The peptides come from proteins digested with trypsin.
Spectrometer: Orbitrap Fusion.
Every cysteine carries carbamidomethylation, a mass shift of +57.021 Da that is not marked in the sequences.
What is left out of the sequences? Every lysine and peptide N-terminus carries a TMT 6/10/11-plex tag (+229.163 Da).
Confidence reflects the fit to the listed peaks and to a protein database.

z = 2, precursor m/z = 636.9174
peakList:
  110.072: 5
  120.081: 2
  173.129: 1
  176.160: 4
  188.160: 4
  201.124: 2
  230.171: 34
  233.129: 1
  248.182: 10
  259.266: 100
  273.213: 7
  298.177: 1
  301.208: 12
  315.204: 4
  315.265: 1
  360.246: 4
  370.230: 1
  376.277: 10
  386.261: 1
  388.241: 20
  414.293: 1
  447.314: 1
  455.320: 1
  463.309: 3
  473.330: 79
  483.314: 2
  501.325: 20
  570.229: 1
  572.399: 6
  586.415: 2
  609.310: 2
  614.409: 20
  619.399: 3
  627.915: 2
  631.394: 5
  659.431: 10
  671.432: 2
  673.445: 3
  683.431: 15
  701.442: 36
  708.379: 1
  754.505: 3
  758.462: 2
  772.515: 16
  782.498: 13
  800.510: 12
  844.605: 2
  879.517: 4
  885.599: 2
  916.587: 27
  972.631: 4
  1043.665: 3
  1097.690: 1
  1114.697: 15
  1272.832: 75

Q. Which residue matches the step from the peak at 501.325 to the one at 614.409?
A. The difference is 113.084, which corresponds to leucine or isoleucine (L/I), residue mass 113.084.

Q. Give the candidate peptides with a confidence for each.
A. ASILSVPK
Reliability: 0.99

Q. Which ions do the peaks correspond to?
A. 473.330 = y2+, 1272.832 = precursor+, 701.442 = b5+, 230.171 = whole tag, 614.409 = b4+, 388.241 = b2+, 501.325 = b3+, 772.515 = y5+, 683.431 = b5-H2O+, 782.498 = b6-H2O+, 301.208 = b1+, 800.510 = b6+, 376.277 = y1+, 659.431 = y4+, 273.213 = a1+, 572.399 = y3+, 972.631 = y7+, 360.246 = a2+, 673.445 = a5+, 754.505 = y5-H2O+, 483.314 = b3-H2O+, 586.415 = a4+, 627.915 = precursor-H2O++, 201.124 = int(SI), 885.599 = y6+, 370.230 = b2-H2O+, 455.320 = y2-H2O+, 173.129 = int(SI-CO)

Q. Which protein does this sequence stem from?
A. L-cystine transport system permease protein TcyB (tcyB, P42200), residues 122 to 129.

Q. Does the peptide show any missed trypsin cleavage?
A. None.

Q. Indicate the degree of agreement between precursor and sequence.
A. Computed m/z 636.9182, giving -1.3 ppm error.

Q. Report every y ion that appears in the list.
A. y1, y2, y3, y4, y5, y6 and y7.